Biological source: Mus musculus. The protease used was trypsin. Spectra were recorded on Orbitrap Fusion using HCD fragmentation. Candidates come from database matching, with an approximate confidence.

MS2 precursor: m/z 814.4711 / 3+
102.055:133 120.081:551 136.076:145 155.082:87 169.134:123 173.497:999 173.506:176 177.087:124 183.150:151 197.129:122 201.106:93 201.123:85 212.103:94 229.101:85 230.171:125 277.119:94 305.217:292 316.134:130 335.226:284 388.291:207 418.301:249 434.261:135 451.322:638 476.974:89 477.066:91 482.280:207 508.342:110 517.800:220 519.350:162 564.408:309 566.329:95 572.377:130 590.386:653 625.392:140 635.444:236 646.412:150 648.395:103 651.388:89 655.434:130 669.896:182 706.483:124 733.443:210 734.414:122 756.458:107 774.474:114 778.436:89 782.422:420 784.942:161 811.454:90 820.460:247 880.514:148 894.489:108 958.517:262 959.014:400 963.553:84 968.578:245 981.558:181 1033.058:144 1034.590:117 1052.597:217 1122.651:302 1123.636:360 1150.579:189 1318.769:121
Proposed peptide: (tmtpro)-ILDSFTAAPVPMSTAALK(tmtpro)
Confidence: 0.99
Monoisotopic mass: 2440.3897 Da
Share of listed intensity explained: 35%
Backbone bonds with an ion: 12 of 17
Precursor neutral mass: 2440.391 Da
Peaks accounted for:
102.055 133 ?
120.081 551 Imm-F
136.076 145 ?
155.082 87 ?
169.134 123 ?
173.497 999 ?
173.506 176 ?
177.087 124 ?
183.150 151 ?
197.129 122 ?
201.106 93 ?
201.123 85 ?
212.103 94 ?
229.101 85 ?
230.171 125 ?
277.119 94 ?
305.217 292 tag ion
316.134 130 internal PMS
335.226 284 ?
388.291 207 ?
418.301 249 b(1)
434.261 135 ?
451.322 638 y(1)
476.974 89 ?
477.066 91 ?
482.280 207 ?
508.342 110 ?
517.800 220 ?
519.350 162 ?
564.408 309 y(2)
566.329 95 ?
572.377 130 ?
590.386 653 ?
625.392 140 ?
635.444 236 y(3)
646.412 150 b(3)
648.395 103 ?
651.388 89 ?
655.434 130 ?
669.896 182 ?
706.483 124 y(4)
733.443 210 b(4)
734.414 122 ?
756.458 107 ?
774.474 114 ?
778.436 89 ?
782.422 420 ?
784.942 161 ?
811.454 90 ?
820.460 247 ?
880.514 148 b(5)
894.489 108 ?
958.517 262 ?
959.014 400 ?
963.553 84 b(6)-18
968.578 245 ?
981.558 181 b(6)
1033.058 144 ?
1034.590 117 b(7)-18
1052.597 217 b(7)
1122.651 302 y(8)
1123.636 360 b(8)
1150.579 189 ?
1318.769 121 y(10)